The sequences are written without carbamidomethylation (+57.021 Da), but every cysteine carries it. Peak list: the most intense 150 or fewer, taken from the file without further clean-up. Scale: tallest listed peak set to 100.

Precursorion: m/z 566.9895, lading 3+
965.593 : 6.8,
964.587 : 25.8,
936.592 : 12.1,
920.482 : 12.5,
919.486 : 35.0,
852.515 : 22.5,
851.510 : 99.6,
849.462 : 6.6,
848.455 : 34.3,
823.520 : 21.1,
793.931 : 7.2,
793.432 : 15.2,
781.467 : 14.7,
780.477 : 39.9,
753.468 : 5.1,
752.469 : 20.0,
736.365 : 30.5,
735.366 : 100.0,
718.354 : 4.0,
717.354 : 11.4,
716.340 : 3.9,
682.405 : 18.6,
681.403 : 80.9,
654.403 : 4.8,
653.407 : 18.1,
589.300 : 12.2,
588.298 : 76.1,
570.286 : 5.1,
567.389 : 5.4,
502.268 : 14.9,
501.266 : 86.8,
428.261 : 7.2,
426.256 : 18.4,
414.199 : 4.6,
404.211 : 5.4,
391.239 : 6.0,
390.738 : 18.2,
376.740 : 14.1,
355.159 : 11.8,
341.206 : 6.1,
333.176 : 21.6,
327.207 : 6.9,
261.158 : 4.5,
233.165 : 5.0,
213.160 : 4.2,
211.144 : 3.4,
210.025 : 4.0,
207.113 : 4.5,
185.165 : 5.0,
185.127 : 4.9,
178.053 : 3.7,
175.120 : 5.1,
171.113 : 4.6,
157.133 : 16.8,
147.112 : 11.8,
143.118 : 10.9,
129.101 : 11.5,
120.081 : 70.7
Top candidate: LGTRPGVVALFSPAGEK (very strong)
Mods: none | Formula: C77H127N21O22 | Monoisotopic mass: 1697.9465 Da | Precursor mass error: +0.1 ppm | Explained intensity: 89% | Bond coverage: 12 of 16
Interpreted peaks: immonium F = 120.081 | y1-H2O = 129.101 | a2 = 143.118 | y1 = 147.112 | internal AL-CO = 157.133 | b2 = 171.113 | internal AL = 185.127 | internal LF-CO = 233.165 | internal LF = 261.158 | y3 = 333.176 | b7²⁺ = 341.206 | internal PAGE = 355.159 | b8²⁺ = 390.738 | b8²⁺ iso1 = 391.239 | y4 = 404.211 | b9²⁺ = 426.256 | b4 = 428.261 | y5 = 501.266 | y5 iso1 = 502.268 | y6-H2O = 570.286 | y6 = 588.298 | y6 iso1 = 589.300 | a7 = 653.407 | b7 = 681.403 | b7 iso1 = 682.405 | y7-H2O = 717.354 | y7-H2O iso1 = 718.354 | y7 = 735.366 | y7 iso1 = 736.365 | b8 = 780.477 | y16²⁺ = 793.432 | y16²⁺ iso1 = 793.931 | y8 = 848.455 | y8 iso1 = 849.462 | b9 = 851.510 | b9 iso1 = 852.515 | y9 = 919.486 | y9 iso1 = 920.482 | a10 = 936.592 | b10 = 964.587 | b10 iso1 = 965.593

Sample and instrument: The specimen is from Amycolatopsis mediterranei S699. Sample conditions: material: cells. The proteins underwent trypsin digestion. The peptides were measured on Q Exactive.